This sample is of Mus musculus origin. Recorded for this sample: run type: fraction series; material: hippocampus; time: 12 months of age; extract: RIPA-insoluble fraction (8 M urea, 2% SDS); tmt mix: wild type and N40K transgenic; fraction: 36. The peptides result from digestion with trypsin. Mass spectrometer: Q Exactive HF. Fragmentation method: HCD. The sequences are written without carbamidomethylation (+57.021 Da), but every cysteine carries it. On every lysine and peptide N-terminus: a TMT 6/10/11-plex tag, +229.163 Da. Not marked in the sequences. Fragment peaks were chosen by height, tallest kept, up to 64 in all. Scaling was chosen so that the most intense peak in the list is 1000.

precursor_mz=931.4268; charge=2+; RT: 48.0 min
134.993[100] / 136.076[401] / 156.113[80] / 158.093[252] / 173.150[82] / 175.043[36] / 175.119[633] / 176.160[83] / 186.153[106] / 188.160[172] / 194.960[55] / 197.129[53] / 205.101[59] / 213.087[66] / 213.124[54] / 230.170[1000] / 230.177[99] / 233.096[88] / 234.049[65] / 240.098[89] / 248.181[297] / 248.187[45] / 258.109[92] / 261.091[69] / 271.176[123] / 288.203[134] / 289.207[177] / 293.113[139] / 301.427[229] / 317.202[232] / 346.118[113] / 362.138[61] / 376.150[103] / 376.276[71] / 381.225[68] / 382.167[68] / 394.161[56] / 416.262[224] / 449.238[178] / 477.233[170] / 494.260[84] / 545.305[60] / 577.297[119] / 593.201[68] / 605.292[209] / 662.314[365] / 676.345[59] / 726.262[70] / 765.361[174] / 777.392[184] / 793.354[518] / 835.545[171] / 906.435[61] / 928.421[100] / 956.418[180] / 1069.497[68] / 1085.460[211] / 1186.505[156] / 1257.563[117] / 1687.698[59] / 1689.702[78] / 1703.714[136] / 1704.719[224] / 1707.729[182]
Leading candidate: SCQGMYETMEQLR
Certainty: high, 99%
Modifications: only the fixed ones
Chemical formula: C73[13C]4H125N20[15N]O26S3
Matched intensity: 71%
Order not shown by the fragments: none
Peaks accounted for:
| m/z | ion |
|---|---|
| 136.076 | imm Y |
| 158.093 | y1-NH3 |
| 175.119 | y1 |
| 205.101 | internal TM-CO |
| 230.170 | tag ion |
| 233.096 | internal TM |
| 240.098 | internal EQ-H2O |
| 258.109 | internal EQ |
| 261.091 | internal ME |
| 271.176 | y2-NH3 |
| 288.203 | y2 |
| 289.207 | a1 |
| 293.113 | internal YE |
| 317.202 | b1 |
| 346.118 | internal CQG |
| 362.138 | internal ETM |
| 376.150 | internal YET-H2O |
| 394.161 | internal YET |
| 416.262 | y3 |
| 449.238 | a2 |
| 477.233 | b2 |
| 545.305 | y4 |
| 577.297 | a3 |
| 605.292 | b3 |
| 662.314 | b4 |
| 676.345 | y5 |
| 765.361 | a5 |
| 777.392 | y6 |
| 793.354 | b5 |
| 906.435 | y7 |
| 928.421 | a6 |
| 956.418 | b6 |
| 1069.497 | y8 |
| 1085.460 | b7 |
| 1186.505 | b8 |
| 1257.563 | y10 |